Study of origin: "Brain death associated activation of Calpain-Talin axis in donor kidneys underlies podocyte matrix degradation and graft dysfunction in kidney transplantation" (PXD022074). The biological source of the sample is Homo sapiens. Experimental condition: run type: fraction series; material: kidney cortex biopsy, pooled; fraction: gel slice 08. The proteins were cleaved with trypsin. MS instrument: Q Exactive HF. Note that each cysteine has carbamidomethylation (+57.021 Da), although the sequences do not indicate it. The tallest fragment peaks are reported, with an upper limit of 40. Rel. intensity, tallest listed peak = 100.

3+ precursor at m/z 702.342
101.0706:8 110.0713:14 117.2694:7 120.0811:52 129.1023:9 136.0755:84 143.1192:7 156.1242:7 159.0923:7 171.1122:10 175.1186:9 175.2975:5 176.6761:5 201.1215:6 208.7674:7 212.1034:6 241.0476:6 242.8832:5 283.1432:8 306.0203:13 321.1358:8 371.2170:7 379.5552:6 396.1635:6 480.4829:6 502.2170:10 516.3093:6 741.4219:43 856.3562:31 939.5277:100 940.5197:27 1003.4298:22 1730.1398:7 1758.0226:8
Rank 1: HVQM(ox)ESQFYPTPNEIIR [90%]
Formula: C93H141N25O29S
Theoretical neutral mass: 2104.0048 Da
Backbone bonds with an ion: 6 of 16
Protein's organism: Homo sapiens
Observed mass: 2104.004 Da
Order taken from the database: H1-E5, S6-Q7, P10-T11, P12-I16
Peaks accounted for: immonium Q at 101.0706; immonium H at 110.0713; immonium F at 120.0811; immonium Y at 136.0755; y1 at 175.1186; int(PN) at 212.1034; b5++ at 321.1358; y6++ at 371.2170; b8++ at 502.2170; y6 at 741.4219; b7 at 856.3562; y8 at 939.5277; b8 at 1003.4298